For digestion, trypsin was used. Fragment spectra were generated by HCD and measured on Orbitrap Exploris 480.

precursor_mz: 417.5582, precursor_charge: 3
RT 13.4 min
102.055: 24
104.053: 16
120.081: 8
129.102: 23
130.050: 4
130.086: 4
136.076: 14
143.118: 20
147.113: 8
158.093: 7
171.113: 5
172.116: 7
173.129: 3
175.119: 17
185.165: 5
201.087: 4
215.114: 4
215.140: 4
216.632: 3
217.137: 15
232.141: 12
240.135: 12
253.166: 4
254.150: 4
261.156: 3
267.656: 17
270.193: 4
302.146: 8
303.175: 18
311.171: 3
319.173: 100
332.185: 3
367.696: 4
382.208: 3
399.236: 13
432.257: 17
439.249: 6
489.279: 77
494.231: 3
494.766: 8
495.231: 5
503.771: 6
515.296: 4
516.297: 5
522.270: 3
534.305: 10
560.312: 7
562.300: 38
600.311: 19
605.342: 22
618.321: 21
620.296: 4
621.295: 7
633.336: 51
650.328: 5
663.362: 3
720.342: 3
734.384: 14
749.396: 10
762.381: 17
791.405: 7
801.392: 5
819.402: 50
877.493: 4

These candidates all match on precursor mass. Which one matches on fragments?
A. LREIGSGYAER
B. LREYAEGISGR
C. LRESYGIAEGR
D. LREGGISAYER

B fits best. b and y ions with a match: 3 for A, 13 for B, 4 for C and 3 for D.

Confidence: secure, 99%
Fragment matches: 175.119 is y1; 232.141 is y2; 319.173 is y3; 432.257 is y4; 216.632 is y4++; 489.279 is y5; 618.321 is y6; 270.193 is b2; 399.236 is b3; 562.300 is b4; 633.336 is b5; 762.381 is b6; 819.402 is b7; 158.093 is y1-NH3; 215.114 is y2-NH3; 302.146 is y3-NH3; 600.311 is y6-H2O; 253.166 is b2-NH3; 382.208 is b3-NH3; 801.392 is b7-H2O; 534.305 is a4; 605.342 is a5; 734.384 is a6; 791.405 is a7; 143.118 is internal-GI-CO; 171.113 is internal-GI; 201.087 is internal-AE; 102.055 is immonium E; 136.076 is immonium Y